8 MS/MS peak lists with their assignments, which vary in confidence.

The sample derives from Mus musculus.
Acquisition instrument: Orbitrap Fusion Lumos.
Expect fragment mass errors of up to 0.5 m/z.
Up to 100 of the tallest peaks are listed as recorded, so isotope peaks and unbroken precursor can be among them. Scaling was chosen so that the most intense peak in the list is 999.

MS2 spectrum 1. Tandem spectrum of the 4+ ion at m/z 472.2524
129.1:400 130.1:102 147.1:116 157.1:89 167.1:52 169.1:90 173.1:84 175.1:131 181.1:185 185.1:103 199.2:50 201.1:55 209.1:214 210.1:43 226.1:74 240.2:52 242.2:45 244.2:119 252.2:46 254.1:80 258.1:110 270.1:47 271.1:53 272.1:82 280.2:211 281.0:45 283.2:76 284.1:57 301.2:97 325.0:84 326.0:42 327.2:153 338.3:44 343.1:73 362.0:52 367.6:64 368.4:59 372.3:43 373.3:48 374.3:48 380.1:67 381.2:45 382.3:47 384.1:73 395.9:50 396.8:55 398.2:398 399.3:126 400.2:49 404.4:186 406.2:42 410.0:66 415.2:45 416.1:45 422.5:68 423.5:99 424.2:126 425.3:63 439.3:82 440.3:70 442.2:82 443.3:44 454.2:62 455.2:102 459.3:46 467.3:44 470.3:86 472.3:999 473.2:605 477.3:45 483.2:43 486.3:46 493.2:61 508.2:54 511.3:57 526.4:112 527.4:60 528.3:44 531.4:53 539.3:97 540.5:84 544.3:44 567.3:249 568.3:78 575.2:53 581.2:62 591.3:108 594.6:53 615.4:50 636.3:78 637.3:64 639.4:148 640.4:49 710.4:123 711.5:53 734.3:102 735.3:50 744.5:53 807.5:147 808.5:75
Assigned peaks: y1 147.1, y2 244.2, y3 301.2, y4 398.2, y5 526.4, y7 710.4, y8 807.5, y8++ 404.4, b2 258.1, y2-H2O 226.1, y3-H2O 283.2, b3-H3PO4 327.2, b4-H3PO4 424.2, b5-H3PO4 511.3, b5-H2O 591.3, a1 or y1-H2O 129.1, y4 13C 399.3, y7 13C 711.5, y8 13C 808.5
Proposed peptides: {"RTS[Phospho]PSKPSSAPALKPGPK": "40%", "RT[Phospho]SPSKPSSAPALKPGPK": "20%", "RTSPSKPS[Phospho]SAPALKPGPK": "20%", "RTSPS[Phospho]KPSSAPALKPGPK": "10%"}

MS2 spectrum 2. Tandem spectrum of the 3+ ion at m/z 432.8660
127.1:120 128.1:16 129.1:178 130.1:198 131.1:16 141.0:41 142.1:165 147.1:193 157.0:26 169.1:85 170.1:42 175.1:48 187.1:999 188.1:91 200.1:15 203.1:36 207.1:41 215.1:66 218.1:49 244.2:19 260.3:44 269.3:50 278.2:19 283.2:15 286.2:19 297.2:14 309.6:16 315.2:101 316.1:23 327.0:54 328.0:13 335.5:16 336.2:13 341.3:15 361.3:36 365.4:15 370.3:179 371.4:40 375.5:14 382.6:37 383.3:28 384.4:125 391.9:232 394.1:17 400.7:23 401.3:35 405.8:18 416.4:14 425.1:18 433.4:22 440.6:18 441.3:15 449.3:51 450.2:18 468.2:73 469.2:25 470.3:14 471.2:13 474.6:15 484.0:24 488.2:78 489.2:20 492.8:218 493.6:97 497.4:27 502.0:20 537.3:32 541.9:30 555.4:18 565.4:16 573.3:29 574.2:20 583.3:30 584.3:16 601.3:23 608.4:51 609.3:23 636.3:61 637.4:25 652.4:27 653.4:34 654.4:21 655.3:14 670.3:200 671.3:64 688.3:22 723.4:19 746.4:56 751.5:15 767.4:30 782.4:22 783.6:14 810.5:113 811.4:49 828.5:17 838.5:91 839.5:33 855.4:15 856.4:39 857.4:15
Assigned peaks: y1 147.1, y2 218.1, y3 315.2, y9++ 541.9, b2 215.1, y1-H2O 129.1, y1-NH3 130.1, y5-H3PO4 497.4, y6-H3PO4 653.4, y7-H3PO4 782.4, y7-H3PO4++ 391.9, y8-H3PO4++ 449.3, y9-H3PO4++ 492.8, a2 187.1, y7-H3PO4 13C 783.6
Proposed peptides: {"DVSDERLS[Phospho]PAK": "95%"}
Elemental formula: C50H86N15O23P
Monoisotopic mass: 1295.5759 Da

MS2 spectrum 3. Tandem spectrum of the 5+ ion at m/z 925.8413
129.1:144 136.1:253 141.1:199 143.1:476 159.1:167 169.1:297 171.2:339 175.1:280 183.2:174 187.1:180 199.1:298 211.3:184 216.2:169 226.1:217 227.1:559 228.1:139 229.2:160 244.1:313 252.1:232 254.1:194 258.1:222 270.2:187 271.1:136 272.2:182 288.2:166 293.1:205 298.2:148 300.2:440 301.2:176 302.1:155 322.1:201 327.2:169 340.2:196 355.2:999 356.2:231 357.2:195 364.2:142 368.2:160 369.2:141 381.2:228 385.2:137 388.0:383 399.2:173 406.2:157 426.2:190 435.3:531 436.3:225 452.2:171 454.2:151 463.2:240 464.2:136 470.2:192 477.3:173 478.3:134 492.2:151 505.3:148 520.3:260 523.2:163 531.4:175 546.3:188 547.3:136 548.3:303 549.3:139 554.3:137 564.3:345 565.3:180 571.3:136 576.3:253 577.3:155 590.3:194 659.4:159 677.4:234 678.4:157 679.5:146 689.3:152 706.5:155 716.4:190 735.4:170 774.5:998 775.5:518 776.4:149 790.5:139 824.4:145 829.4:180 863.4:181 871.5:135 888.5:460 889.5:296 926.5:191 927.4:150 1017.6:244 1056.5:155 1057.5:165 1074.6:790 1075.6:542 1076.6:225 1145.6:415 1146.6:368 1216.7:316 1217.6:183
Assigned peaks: no assignments
Proposed peptides: no confident match

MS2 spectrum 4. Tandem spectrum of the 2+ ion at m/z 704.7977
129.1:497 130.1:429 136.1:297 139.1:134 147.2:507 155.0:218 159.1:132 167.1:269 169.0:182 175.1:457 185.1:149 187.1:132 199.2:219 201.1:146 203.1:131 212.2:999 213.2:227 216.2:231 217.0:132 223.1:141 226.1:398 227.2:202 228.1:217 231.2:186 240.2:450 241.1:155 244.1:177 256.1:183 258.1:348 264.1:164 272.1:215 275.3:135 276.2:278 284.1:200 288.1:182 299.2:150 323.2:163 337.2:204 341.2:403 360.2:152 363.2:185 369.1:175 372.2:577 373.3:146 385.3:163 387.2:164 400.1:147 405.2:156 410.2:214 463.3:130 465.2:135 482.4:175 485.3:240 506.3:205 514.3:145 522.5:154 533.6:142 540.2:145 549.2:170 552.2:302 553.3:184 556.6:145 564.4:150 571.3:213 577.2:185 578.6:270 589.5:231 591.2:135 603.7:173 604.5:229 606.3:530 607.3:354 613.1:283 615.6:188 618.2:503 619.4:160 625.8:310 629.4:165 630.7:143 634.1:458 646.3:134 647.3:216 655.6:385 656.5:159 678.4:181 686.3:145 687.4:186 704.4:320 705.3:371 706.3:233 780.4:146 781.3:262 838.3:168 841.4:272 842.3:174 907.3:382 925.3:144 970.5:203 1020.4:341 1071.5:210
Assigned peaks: y1 147.2, y2 276.2, y3 405.2, y4 506.3, y5 577.2, y6 678.4, y7 841.4, y8 970.5, y9 1071.5, y1-H2O 129.1, y3-H2O 387.2, b3-H3PO4 240.2, b4-H3PO4 341.2, a5 540.2, p-H3PO4++ 655.6, imm(Y) 136.1, y7 13C 842.3
Proposed peptides: {"GS[Phospho]ITEYTATEEK": "99%"}
Elemental formula: C56H90N13O27P
Monoisotopic mass: 1407.5807 Da

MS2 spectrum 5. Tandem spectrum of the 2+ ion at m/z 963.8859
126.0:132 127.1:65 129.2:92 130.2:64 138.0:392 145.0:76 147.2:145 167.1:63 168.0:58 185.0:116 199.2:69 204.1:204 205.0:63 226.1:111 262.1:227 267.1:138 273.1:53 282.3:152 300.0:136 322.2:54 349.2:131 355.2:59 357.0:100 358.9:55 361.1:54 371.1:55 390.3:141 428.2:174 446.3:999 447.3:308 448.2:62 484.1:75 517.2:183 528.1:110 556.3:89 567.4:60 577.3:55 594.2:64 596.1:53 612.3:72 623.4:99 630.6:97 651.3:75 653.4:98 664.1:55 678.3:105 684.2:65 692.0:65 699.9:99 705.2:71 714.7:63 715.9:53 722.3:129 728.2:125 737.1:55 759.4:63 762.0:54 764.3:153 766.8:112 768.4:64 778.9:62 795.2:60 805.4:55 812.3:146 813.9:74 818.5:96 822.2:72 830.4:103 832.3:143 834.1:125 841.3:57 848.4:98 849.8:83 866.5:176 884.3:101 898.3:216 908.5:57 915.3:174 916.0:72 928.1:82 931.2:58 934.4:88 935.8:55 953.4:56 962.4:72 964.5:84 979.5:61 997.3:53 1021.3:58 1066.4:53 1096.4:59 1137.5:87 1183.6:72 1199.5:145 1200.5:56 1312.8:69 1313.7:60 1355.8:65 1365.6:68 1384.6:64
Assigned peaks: y1 147.2, y2 262.1, y3 349.2, y4 446.3, y5 517.2, y8 832.3, b2 145.0, b7 728.2, y1-H2O 129.2, y4-H2O 428.2, y6-H2O 612.3, y15-H2O++ 818.5, b4-H3PO4 357.0, b10-H3PO4 997.3, a5 484.1, b12-H3PO4 or y11 1199.5, p-H3PO4++ 915.3, y4 13C 447.3
Proposed peptides: {"GSET[Phospho]GSETHESDLAPSDK": "40%", "GS[Phospho]ETGSETHESDLAPSDK": "30%", "GSETGSET[Phospho]HESDLAPSDK": "15%", "GSETGS[Phospho]ETHESDLAPSDK": "10%"}

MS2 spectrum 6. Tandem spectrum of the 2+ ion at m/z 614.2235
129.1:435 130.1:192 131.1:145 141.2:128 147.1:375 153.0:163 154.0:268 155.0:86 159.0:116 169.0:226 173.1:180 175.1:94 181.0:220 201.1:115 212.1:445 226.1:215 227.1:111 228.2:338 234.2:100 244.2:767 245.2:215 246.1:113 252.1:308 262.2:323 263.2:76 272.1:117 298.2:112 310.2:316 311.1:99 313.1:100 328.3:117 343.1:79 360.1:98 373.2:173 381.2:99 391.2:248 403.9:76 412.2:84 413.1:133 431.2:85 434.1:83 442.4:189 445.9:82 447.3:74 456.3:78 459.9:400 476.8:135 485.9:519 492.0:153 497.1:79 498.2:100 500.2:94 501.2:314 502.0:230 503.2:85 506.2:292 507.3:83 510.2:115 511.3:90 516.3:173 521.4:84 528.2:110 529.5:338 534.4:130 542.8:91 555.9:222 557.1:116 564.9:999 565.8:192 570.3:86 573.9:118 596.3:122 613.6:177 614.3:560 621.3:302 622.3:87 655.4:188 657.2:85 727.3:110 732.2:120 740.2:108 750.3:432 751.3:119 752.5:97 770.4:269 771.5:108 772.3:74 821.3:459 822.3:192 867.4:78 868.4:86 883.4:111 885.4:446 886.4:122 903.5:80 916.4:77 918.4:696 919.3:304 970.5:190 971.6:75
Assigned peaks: y1 147.1, y2 262.2, y3 391.2, y4 506.2, y5 621.3, y6 750.3, y7 821.3, y8 918.4, y8++ 459.9, b2 129.1, b3 310.2, y3-H2O 373.2, y6-H2O 732.2, y9-H3PO4++ 501.2, b3-H3PO4 212.1, b9-H3PO4 868.4, p-H3PO4++ 564.9, y4 13C 507.3, y5 13C 622.3, y6 13C 751.3, y7 13C 822.3, y8 13C 919.3
Proposed peptides: {"GAT[Phospho]PAEDDEDK": "99%"}
Elemental formula: C45H71N12O26P
Monoisotopic mass: 1226.4340 Da

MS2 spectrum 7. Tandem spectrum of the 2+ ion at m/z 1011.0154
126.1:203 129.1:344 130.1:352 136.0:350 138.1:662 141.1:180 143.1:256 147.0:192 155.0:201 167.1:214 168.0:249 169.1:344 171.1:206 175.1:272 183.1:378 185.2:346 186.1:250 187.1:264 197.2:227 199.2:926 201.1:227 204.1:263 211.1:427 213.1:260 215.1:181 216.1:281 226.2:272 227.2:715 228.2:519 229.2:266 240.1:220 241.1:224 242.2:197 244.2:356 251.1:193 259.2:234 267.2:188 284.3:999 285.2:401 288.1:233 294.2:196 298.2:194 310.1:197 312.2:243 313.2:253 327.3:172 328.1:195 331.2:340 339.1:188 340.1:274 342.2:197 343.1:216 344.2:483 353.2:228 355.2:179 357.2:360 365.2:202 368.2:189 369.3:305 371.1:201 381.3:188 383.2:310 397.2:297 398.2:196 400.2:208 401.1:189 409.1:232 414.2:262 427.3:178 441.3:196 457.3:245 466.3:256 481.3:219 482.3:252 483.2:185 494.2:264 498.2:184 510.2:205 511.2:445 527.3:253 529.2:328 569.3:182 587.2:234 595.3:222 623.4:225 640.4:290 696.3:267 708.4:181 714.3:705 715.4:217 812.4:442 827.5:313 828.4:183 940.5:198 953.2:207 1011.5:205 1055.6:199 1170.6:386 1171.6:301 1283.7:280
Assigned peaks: y1 147.0, y3 331.2, y4 498.2, y7 812.4, b2 227.2, b3 284.3, b4 397.2, b5 511.2, b6 640.4, y1-H2O 129.1, y3-H2O 313.2, y4-H3PO4 400.2, y5-H3PO4 529.2, y7-H3PO4 714.3, y8-H3PO4 827.5, y9-H3PO4 940.5, y10-H3PO4 1055.6, y11-H3PO4 1170.6, y12-H3PO4 1283.7, b6-NH3 623.4, a2 199.2, y7-H3PO4 13C 715.4, y8-H3PO4 13C 828.4, y11-H3PO4 13C 1171.6
Proposed peptides: {"LLGLNELDDLLGKES[Phospho]PSK": "95%", "LLGLNELDDLLGKESPS[Phospho]K": "5%"}
Elemental formula: C85H146N21O33P
Monoisotopic mass: 2020.0130 Da

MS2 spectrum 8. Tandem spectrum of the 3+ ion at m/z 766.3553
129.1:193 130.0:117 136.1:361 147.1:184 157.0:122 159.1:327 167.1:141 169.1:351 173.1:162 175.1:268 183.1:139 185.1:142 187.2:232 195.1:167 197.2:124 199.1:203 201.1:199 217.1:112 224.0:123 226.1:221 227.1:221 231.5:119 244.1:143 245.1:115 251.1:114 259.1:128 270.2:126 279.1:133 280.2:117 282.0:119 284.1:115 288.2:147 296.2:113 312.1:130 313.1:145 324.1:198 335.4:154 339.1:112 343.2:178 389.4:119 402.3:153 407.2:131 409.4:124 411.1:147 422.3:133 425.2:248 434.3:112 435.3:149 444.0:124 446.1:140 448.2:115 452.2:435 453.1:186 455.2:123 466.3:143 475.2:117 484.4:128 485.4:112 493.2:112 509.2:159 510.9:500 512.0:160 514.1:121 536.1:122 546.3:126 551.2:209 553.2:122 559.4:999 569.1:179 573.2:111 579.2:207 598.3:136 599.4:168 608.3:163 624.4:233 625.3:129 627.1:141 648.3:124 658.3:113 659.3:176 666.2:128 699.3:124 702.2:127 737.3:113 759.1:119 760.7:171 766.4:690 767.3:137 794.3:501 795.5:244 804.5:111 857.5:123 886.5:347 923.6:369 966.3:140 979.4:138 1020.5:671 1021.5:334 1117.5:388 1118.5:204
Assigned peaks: y1 175.1, y3 452.2, y5 624.4, y7 794.3, y9 1020.5, y9++ 510.9, y10 1117.5, y10++ 559.4, b2 187.2, b3 288.2, b6 699.3, y3-H2O 434.3, b2-H2O 169.1, b3-H2O 270.2, b9-H3PO4 886.5, a2 159.1, b18++ or y8 923.6, imm(Y) 136.1, y7 13C 795.5, y9 13C 1021.5, y10 13C 1118.5
Proposed peptides: {"SVTFS[Phospho]PDLGPVPPEGLGDYNR": "95%"}
Elemental formula: C99H150N25O36P
Monoisotopic mass: 2296.0413 Da